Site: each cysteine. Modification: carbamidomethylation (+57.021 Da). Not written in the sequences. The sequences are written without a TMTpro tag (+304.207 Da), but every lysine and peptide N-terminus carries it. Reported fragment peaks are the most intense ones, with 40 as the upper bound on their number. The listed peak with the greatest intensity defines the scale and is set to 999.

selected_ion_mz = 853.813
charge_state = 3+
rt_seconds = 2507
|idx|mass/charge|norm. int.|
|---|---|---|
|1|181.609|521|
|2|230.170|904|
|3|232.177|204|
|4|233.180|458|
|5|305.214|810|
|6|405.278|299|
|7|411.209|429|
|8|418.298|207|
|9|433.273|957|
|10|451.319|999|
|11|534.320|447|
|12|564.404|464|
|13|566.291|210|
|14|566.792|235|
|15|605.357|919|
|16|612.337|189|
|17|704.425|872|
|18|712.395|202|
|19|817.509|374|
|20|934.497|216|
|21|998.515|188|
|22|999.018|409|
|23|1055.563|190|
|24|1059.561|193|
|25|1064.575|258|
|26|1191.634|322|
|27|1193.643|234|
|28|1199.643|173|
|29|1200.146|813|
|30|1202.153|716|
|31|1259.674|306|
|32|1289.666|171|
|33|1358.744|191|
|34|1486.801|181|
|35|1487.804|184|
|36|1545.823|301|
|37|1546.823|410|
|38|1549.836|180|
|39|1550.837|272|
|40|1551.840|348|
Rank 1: QTAVLQQQVTVNTEELK + a sodium ion in place of a proton (+21.982 Da) (site open) [90%]
Source protein: Keratin, type I cytoskeletal 20 (KRT20, P35900); Residues: 264-280
Explained peaks:
451.319 y1
433.273 b1
605.357 b3
704.425 b4
305.214 cleaved tag
564.404 y2
534.320 b2
817.509 b5
1259.674 y8
405.278 a1
1059.561 y6
1358.744 y9
1055.563 y16-17(2+)
1487.804 y10 iso1
1486.801 y10

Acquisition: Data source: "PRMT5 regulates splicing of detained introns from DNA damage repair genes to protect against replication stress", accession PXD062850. Taxonomy: Homo sapiens. The sample: material: Merkel cell carcinoma cells. Enzymatic digestion was performed using trypsin. Acquisition details: instrument Orbitrap Eclipse, fragmentation HCD.